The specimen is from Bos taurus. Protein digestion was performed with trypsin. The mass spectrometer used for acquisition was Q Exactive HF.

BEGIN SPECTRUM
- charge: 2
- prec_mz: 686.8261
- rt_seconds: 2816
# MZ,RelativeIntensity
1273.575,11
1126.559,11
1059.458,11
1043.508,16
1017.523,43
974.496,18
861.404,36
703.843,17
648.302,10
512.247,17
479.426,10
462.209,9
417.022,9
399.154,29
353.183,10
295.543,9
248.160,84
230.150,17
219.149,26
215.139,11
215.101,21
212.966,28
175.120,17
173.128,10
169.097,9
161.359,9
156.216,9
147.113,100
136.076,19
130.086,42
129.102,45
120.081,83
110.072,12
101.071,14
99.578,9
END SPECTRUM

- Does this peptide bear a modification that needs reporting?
  Yes, as follows: trioxidation on C9.

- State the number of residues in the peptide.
  The peptide has 11 residues.

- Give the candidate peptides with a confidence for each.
  VDVFREDLC(+47.98)TK (strong, 90%)

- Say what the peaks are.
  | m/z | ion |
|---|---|
| 147.113 | y1 |
| 248.160 | y2 |
| 120.081 | Imm-F |
| 129.102 | y1-H2O |
| 130.086 | y1-NH3 |
| 861.404 | b7 |
| 399.154 | y3 |
| 215.101 | b2 |
| 974.496 | b8 |
| 230.150 | y2-H2O |
| 1273.575 | y10 |